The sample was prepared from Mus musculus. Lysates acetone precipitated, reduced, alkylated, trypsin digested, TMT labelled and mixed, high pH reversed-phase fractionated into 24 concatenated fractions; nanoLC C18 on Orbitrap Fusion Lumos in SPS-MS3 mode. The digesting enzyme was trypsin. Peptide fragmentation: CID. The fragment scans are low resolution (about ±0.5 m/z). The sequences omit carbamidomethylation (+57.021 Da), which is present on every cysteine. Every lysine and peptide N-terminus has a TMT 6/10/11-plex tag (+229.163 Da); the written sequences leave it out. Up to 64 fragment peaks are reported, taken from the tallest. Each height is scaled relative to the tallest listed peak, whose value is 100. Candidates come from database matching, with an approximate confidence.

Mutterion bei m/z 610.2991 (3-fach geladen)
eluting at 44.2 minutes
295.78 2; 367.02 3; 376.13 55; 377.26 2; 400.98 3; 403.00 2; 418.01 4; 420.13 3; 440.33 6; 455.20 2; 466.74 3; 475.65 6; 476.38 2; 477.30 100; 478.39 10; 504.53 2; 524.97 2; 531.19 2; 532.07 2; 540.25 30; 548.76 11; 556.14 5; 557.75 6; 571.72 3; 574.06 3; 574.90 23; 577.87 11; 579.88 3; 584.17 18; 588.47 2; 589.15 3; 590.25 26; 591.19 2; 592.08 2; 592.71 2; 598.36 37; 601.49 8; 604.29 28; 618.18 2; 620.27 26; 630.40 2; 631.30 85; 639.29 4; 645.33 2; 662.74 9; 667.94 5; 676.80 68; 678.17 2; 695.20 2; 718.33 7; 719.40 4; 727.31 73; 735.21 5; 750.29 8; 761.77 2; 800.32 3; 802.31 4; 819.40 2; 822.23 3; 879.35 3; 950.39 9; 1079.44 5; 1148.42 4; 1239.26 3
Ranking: {"SECESQECITK": "99%"}
PTMs: only the fixed ones; Formula: C68[13C]8H127N17[15N]2O28S2; Theoretical neutral mass: 1827.8748 Da; Share of listed intensity explained: 60%; Source protein: LanC-like protein 2 (Lancl2, Q9JJK2); Order taken from the database: S1-E4
Fragment matches:
477.30 → y2
727.31 → b10++
676.80 → b9++
376.13 → y1
540.25 → b7++
604.29 → parent-H2O+++
620.27 → b8++
590.25 → y3
478.39 → y2 13C
950.39 → b6
750.29 → y4
440.33 → y5++
475.65 → b6++
735.21 → b4
1079.44 → b7
822.23 → b5
879.35 → y5
377.26 → y1 13C
591.19 → y3 13C